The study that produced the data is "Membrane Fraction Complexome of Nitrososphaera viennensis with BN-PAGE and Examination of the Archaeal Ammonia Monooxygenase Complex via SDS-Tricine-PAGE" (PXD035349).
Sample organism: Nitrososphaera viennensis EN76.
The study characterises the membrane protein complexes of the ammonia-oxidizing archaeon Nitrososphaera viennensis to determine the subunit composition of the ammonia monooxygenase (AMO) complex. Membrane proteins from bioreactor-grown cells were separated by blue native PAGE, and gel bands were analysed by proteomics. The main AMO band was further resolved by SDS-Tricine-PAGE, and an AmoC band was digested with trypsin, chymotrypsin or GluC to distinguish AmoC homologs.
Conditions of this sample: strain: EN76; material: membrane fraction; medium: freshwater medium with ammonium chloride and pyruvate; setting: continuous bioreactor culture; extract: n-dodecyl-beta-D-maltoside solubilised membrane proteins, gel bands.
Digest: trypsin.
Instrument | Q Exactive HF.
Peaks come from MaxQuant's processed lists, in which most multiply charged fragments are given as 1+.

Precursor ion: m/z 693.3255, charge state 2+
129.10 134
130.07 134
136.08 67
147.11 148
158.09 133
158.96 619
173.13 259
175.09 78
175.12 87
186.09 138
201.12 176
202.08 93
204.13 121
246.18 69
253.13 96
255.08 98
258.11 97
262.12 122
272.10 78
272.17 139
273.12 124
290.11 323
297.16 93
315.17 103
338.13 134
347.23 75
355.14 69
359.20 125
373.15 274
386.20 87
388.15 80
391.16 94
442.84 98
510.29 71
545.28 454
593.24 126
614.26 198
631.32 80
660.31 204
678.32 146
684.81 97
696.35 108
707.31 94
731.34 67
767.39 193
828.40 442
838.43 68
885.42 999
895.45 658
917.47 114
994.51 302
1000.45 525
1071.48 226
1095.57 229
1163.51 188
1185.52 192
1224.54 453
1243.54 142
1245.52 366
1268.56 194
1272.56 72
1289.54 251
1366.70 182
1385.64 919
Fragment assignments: y1 = 175.12; y2 = 272.17; y3 = 359.20; y4 = 545.28; y5 = 660.31; y6 = 731.34; y7 = 828.40; y8 = 885.42; y9 = 1000.45; y10 = 1071.48; y11 = 1185.52; y12 = 1272.56; b2 = 201.12; b3 = 315.17; b4 = 386.20; y1-NH3 = 158.09; b3-H2O = 297.16; a2 = 173.13; parent-NH3++ = 684.81; parent = 1385.64; int. SNA = 273.12; int. ADW = 373.15; int. SNAD = 388.15
Matches: {"ISNADGPADWSPR": "99%"}
Calculated monoisotopic mass: 1384.6371 Da | Precursor error: -0.5 ppm | Explained intensity: 45% | Backbone bonds with an ion: 12 of 12 | Source protein: Uncharacterized protein (NVIE_015150, A0A060HKG3) | Protein's organism: Nitrososphaera viennensis | Neutral mass: 1384.636 Da